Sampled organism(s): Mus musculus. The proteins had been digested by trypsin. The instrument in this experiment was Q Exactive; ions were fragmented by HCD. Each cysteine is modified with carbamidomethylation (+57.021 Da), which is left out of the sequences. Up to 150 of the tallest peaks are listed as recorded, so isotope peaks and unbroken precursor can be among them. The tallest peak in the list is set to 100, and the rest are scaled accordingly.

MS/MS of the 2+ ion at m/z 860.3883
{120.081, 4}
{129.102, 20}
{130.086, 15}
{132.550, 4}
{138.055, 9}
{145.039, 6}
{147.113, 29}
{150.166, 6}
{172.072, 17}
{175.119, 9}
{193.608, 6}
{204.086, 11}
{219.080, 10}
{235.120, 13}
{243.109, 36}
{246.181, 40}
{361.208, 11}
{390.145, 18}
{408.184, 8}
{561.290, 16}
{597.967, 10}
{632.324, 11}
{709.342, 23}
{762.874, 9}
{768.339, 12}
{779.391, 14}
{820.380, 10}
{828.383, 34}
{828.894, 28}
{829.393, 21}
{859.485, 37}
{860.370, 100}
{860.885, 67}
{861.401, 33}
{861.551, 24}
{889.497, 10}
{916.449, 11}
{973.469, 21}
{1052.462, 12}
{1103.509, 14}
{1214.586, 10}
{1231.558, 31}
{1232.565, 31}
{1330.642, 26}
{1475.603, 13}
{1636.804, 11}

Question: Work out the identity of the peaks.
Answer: 147.113 [y1] | 246.181 [y2] | 361.208 [y3] | 561.290 [y5] | 632.324 [y6] | 779.391 [y7] | 916.449 [y8] | 973.469 [y9] | 1231.558 [y11] | 1330.642 [y12] | 172.072 [b2] | 243.109 [b3] | 390.145 [b4] | 129.102 [y1-H2O] | 130.086 [y1-NH3] | 828.383 [precursor-CH4SO 2+] | 219.080 [internal-AM[Oxidation]] | 120.081 [imm F] | 1232.565 [y11 isotope]

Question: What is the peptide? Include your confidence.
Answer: {"GNAM[Oxidation]VEEGHFAAEDVK": 0.99}

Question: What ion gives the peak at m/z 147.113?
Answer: m/z 147.113: y1, the last residue (K), charge 1+.

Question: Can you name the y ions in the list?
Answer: y1, y2, y3, y5, y6, y7, y8, y9, y11 and y12.

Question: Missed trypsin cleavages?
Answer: None were missed.